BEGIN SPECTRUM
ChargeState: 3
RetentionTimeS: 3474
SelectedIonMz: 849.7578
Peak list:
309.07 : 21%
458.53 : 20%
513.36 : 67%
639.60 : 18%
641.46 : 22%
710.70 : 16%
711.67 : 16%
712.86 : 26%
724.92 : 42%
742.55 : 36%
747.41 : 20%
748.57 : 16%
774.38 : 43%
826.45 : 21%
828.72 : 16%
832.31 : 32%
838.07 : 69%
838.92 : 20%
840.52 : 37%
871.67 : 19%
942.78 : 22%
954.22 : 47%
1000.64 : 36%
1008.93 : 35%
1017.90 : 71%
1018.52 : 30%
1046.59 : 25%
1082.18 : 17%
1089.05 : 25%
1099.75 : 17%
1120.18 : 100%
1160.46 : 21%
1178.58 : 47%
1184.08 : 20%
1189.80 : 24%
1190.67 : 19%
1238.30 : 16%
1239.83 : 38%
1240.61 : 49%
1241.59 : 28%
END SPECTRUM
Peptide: LQEDK(+6)EQMAQQLVEETQGFQR(+6) 0.99
PTMs: a heavy SILAC label on K5 and a heavy SILAC label on R21 | Monoisotopic mass: 2546.2474 Da | Intensity explained: 45% | Cleavages seen: 10 of 20 | Protein's organism: Mus musculus
Annotated peaks:
ion	m/z
y4	513.36
y5	641.46
b12^2	724.92
y6	742.55
b13^2	774.38
y7	871.67
b16^2	954.22
y8	1000.64
b17^2	1017.90
b18^2	1046.59
y18^2	1089.05
y9	1099.75
b19^2	1120.18
b20^2	1184.08

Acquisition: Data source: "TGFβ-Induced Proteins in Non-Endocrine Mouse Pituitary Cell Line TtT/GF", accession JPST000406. The origin of the sample is Mus musculus. The sample: strain: TtT/GF; material: cultured cells; silac mix: vehicle (light) and TGFβ (heavy); fraction: fraction 3. Digestion of the proteins employed trypsin. MS instrument: LTQ Orbitrap. MS2 resolution: low (0.5 m/z tolerance).